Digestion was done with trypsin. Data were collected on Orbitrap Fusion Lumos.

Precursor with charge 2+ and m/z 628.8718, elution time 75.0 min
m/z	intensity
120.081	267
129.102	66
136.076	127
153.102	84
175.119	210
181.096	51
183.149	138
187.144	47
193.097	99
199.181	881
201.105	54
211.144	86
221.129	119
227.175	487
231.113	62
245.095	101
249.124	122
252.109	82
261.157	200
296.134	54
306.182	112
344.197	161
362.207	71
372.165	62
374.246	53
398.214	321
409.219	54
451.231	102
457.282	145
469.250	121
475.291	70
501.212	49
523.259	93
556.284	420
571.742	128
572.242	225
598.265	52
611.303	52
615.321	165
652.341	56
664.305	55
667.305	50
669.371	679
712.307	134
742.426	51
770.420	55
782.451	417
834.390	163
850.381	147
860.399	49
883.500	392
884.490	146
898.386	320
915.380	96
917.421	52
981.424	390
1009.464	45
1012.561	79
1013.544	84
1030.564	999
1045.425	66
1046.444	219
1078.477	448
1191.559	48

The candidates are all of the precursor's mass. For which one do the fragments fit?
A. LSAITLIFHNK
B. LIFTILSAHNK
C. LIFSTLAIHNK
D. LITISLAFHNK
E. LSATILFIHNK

B fits best. Matching the b and y ions to the spectrum gives 2 for A, 11 for B, 6 for C, 4 for D and 2 for E.

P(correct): 0.99
Explained peaks: y2 = 261.16 | y3 = 398.21 | y4 = 469.25 | y5 = 556.28 | y6 = 669.37 | y7 = 782.45 | y8 = 883.50 | y9 = 1030.56 | b2 = 227.18 | b3 = 374.25 | b4 = 475.29 | y1-18 = 129.10 | y6-17 = 652.34 | y9-18 = 1012.56 | y9-17 = 1013.54 | b4-18 = 457.28 | a2 = 199.18 | int(FT-28) = 221.13 | int(FT-18) = 231.11 | int(FT) = 249.12 | int(HN) = 252.11 | int(SAH) = 296.13 | int(IFT-18) = 344.20 | int(IFT) = 362.21 | int(LSAH) = 409.22 | immonium F = 120.08